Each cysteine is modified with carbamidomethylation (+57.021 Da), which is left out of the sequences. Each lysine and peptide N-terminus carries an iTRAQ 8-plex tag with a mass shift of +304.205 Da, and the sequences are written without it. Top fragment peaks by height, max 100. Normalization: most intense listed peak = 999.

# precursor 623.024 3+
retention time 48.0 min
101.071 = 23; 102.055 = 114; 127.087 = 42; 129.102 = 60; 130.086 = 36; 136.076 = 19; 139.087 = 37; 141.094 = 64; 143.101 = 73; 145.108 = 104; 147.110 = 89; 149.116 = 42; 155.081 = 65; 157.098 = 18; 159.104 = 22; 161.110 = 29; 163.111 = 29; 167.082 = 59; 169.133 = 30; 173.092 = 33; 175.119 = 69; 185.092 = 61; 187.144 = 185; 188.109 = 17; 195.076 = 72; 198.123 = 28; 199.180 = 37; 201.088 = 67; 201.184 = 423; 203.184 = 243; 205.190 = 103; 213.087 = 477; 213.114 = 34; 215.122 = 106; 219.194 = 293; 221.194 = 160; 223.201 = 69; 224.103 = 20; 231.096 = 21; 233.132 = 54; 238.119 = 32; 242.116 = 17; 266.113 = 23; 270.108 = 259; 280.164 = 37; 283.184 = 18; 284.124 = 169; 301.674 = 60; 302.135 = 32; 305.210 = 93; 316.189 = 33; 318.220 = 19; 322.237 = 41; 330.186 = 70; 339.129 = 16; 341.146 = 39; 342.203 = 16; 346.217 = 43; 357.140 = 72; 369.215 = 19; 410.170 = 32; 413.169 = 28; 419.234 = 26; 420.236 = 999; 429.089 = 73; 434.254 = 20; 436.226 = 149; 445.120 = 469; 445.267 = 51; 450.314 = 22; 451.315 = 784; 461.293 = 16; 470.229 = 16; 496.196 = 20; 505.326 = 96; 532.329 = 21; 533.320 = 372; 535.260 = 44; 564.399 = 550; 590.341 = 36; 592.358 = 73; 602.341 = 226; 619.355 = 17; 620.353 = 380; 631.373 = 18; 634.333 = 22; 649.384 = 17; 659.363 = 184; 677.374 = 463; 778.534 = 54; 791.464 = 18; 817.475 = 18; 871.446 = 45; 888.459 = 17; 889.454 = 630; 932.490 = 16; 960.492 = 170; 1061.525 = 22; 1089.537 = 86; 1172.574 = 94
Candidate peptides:
#1 DLSGPDAETLLK (high)
Molecular formula: C68[13C]14H139N19[15N]2O27
Calculated mass: 1866.0560 Da
Backbone bonds with an ion: 9 of 11
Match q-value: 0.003
Source protein: Tyrosine-protein phosphatase non-receptor type 6 (Ptpn6, P81718)
Protein positions: 10-21
Measured neutral mass: 1866.050 Da
Explained peaks: imm. E at 102.055, int. GP-CO at 127.087, int. GP at 155.081, int. AE-CO at 173.092, int. PD-CO at 185.092, int. AE at 201.088, int. PD at 213.087, int. SGP-H2O at 224.103, int. ET at 231.096, int. SGP at 242.116, int. GPD at 270.108, int. PDA at 284.124, int. AET at 302.135, whole tag at 305.210, int. GPDA at 341.146, int. SGPD at 357.140, int. PDAE at 413.169, b1 at 420.236, y1 at 451.315, a2 at 505.326, b2 at 533.320, y2 at 564.399, a3 at 592.358, b3-H2O at 602.341, b3 at 620.353, a4 at 649.384, b4-H2O at 659.363, b4 at 677.374, y4 at 778.534, b6-H2O at 871.446, b6 at 889.454, a7 at 932.490, b7 at 960.492, a8 at 1061.525, b8 at 1089.537, b9-H2O at 1172.574

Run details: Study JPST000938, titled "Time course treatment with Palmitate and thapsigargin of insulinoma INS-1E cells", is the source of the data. The sample is from Rattus rattus. Sample details: material: INS-1E insulinoma cells; strain: INS-1E. The digesting enzyme was trypsin. Fragment spectra were generated by HCD and measured on LTQ Orbitrap Velos.